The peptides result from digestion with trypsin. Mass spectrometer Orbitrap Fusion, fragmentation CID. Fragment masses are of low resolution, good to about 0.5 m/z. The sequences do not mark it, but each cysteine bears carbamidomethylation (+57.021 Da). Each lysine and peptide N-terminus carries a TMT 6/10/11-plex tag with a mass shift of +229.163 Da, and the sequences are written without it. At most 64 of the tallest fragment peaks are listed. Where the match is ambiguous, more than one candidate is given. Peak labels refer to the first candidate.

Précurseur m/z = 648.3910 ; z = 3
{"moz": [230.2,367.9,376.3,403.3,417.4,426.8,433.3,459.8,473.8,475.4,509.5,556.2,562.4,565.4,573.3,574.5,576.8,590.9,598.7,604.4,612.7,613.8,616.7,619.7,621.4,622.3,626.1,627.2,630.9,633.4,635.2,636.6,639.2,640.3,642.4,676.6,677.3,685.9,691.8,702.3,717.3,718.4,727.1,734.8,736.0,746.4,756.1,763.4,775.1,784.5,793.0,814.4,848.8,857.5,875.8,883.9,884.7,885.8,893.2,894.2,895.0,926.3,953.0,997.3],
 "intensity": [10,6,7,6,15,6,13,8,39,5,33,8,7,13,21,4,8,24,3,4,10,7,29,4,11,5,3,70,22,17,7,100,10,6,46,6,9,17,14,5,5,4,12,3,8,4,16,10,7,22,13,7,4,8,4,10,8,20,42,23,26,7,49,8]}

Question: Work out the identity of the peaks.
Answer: [(376.3, "y1+"), (433.3, "y2+"), (562.4, "y3+"), (763.4, "y5+"), (556.2, "y8++"), (367.9, "b2++"), (417.4, "b3++"), (473.8, "b4++"), (509.5, "b5++"), (590.9, "b6++"), (691.8, "b8++"), (756.1, "b9++"), (642.4, "parent-H2O+++")]

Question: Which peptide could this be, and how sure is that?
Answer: FKVIAYNSEGK
Assignment confidence: 99%

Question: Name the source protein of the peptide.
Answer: Fibronectin type-III domain-containing protein 3A (FNDC3A, Q9Y2H6), residues 538 to 548.

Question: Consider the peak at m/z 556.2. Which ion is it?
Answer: The identity of the m/z 556.2 peak is y8++: the last 8 residues (IAYNSEGK), charge 2+.

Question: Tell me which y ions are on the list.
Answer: y1, y2, y3, y5 and y8.